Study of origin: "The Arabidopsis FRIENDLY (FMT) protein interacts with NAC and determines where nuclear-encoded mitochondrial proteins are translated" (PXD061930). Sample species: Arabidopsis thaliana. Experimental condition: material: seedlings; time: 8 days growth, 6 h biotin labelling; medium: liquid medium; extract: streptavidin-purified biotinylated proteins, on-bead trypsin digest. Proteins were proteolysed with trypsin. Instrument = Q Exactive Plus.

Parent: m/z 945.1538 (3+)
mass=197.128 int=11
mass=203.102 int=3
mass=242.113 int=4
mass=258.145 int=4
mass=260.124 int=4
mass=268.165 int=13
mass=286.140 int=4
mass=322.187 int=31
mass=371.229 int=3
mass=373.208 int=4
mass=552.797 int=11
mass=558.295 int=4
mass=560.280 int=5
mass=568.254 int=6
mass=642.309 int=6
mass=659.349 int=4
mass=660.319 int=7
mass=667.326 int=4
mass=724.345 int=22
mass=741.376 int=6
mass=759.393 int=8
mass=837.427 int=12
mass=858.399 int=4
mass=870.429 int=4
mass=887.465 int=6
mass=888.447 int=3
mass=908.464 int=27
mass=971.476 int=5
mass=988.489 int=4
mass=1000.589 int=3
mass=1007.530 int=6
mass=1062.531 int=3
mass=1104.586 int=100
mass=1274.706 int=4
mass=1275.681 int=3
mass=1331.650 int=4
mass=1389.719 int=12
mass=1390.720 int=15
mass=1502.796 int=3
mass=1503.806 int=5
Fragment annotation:
322.187,y2+
568.254,y4+
667.326,y5+
724.345,y6+
837.427,y7+
908.464,y8+
1007.530,y9+
1104.586,y10+
552.797,y10++
1389.719,y13+
1502.796,y14+
203.102,b2+
260.124,b3+
373.208,b4+
660.319,b7+
759.393,b8+
988.489,b10+
1331.650,b14+
242.113,b3-H2O+
642.309,b7-H2O+
741.376,b8-H2O+
971.476,b10-NH3+
197.128,int PV
268.165,int GIP
286.140,int DAV
1390.720,y13+ isotope
1503.806,y14+ isotope
Candidate sequences:
  TTGLTDAVQTGTGQLN[+0.9840]GIPVALGVMDFR: high, 90%
PTMs: deamidation on N16
Formula: C122H201N33O42S
Error: +2.4 ppm
Explained intensity: 87%
Cleavages seen: 16 of 27
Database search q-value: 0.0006
Source protein: Acetyl-coenzyme A carboxylase carboxyl transferase subunit beta, chloroplastic (accD, P56765)
Residues: 303-330
Organism: Arabidopsis thaliana
Residues whose order the peaks leave open: T5-A7, Q9-T10, G11-Q14, N16-I18, M25-D26, F27-R28